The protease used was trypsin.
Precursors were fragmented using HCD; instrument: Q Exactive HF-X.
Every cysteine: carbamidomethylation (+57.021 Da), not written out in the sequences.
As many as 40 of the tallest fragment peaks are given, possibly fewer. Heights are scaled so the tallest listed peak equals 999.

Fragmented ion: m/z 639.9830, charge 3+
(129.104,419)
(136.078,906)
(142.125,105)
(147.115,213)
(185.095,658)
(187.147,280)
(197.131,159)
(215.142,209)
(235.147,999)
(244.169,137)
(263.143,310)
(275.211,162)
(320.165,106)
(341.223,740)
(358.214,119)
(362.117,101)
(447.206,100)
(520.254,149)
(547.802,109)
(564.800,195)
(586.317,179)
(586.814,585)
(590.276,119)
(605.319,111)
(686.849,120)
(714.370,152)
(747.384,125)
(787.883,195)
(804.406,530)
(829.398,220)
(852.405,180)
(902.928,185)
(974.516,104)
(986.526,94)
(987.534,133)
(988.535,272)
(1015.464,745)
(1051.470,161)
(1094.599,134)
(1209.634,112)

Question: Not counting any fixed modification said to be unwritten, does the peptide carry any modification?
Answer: Yes. On the peptide: deamidation on N7.

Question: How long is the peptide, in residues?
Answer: Peptide length = 16 residues.

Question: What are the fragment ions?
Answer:
147.115  y1 +K
275.211  y2 +K
1094.599  y9
547.802  y9++
1209.634  y10 +N(+0.98)
605.319  y10++
686.849  y11++ +Y
787.883  y13++ +SD
852.405  y14++ +E
902.928  y15++ +T
215.142  b2 +IT
129.104  y1-H2O
197.131  b2-H2O
187.147  a2
136.078  imm Y

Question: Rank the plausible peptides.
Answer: ITESDYN(+0.98)YINEKGDKK [almost certain, 99%]

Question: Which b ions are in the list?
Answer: b2.

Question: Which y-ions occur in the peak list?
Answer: y1, y2, y9, y10, y11, y13, y14 and y15.

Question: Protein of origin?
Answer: Extracellular electron transfer flavoprotein PplA (pplA, A0AAW9K6Z1, Carnobacterium maltaromaticum), residues 94 to 109.